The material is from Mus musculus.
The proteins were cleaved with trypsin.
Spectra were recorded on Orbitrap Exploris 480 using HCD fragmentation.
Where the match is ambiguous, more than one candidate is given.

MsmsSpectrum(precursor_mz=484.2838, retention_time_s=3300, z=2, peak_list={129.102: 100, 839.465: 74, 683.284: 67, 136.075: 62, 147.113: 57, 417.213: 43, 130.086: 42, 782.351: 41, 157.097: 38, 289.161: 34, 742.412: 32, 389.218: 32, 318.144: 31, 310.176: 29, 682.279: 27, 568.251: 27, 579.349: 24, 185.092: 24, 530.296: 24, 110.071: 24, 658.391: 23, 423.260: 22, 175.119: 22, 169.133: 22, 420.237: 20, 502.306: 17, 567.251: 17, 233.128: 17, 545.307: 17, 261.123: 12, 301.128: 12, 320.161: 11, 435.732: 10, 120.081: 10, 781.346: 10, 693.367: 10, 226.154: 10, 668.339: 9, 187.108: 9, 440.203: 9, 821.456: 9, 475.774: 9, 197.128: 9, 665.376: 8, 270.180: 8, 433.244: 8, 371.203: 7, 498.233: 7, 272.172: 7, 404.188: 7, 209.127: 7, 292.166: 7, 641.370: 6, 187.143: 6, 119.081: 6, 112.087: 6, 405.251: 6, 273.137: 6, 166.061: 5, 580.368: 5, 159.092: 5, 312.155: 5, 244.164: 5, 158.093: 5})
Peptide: KPYGVLYK (99%)
Chemical formula: C48H74N10O11; Precursor error: -0.8 ppm; Explained intensity: 56%; Bond coverage: 6 of 7; From protein: Ribosome production factor 2 homolog (Rpf2, Q9JJ80); Protein's organism: Mus musculus; Residues the ladder does not order: G4-V5
Peak identities:
y(1)-H2O	129.10
y(1)-NH3	130.09
imm(Y)	136.08
y(1)	147.11
b(2)-NH3	209.13
b(2)	226.15
int. GVL	270.18
y(2)-H2O	292.17
y(2)	310.18
int. PYG	318.14
int. YGV	320.16
b(3)-H2O	371.20
b(3)	389.22
y(3)-H2O	405.25
int. PYGV	417.21
y(7) 2+	420.24
y(3)	423.26
int. YGVL	433.24
precursor-NH3 2+	475.77
int. PYGVL	530.30
b(5)	545.31
y(5)	579.35
b(6)-NH3	641.37
b(6)	658.39
y(6)	742.41
b(7)	821.46
y(7)	839.47